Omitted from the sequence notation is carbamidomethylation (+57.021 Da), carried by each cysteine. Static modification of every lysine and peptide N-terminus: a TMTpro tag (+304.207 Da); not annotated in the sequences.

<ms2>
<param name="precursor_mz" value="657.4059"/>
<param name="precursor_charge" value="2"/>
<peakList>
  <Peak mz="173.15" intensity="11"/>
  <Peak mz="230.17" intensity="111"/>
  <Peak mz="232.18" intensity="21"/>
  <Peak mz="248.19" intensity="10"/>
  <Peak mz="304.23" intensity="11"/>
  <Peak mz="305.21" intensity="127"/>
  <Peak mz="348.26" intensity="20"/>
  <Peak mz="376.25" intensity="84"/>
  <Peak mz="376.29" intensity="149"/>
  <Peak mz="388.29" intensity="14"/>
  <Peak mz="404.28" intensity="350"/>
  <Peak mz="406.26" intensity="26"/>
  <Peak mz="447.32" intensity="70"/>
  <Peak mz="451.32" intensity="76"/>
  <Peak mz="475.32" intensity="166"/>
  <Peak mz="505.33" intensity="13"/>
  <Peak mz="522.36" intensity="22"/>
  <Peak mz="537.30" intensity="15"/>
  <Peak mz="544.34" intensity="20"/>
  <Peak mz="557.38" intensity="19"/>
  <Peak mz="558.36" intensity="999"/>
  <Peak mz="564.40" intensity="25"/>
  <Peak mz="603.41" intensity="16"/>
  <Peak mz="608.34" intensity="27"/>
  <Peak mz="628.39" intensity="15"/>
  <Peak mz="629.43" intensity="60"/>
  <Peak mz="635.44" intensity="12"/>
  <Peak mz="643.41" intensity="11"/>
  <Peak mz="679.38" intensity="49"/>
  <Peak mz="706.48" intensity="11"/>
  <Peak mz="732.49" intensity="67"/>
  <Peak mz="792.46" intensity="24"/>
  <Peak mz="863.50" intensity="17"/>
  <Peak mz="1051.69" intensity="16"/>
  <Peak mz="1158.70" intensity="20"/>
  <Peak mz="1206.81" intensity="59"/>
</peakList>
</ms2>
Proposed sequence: TMAALAK, 0.90
Mods: only the fixed ones
Chemical formula: C46[13C]14H106N10[15N]4O15S
Calculated mass: 1312.8034 Da
Error: -4.7 ppm
Matched intensity: 15%
Source protein: cAMP-dependent protein kinase type I-alpha regulatory subunit (PRKAR1A, P10644)
Residues: 124-130
Species: Homo sapiens
Neutral mass: 1312.797 Da
Order taken from the database: none
Matched peaks: 305.21 [intact tag]; 406.26 [b1]; 451.32 [y1]; 505.33 [y2-NH3]; 522.36 [y2]; 537.30 [b2]; 608.34 [b3]; 635.44 [y3]; 679.38 [b4]; 706.48 [y4]; 792.46 [b5]; 863.50 [b6]

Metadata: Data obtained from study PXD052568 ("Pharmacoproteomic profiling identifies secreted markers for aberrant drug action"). The sample under study is from Homo sapiens. Sample details: strain: HepaRG. Digestion of the proteins employed trypsin.